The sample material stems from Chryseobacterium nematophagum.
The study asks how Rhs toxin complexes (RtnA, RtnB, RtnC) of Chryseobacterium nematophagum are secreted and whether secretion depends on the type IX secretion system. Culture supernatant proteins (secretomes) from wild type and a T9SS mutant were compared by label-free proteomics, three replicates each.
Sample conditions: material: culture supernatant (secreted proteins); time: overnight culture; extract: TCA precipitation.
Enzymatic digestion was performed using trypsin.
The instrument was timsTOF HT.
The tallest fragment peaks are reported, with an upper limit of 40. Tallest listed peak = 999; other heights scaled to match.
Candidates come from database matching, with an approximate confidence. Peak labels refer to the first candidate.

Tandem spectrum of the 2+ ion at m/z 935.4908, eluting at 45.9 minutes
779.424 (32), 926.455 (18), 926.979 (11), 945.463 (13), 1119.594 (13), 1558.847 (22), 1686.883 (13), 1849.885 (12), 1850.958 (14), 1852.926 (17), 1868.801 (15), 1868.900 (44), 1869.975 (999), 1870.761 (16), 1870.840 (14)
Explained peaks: [(945.463, "b9"), (926.979, "parent-NH3++"), (1869.975, "parent")]
Match: GRTDVVTSELFNQYLK 60% or something unlisted 40%
Measured neutral mass: 1868.967 Da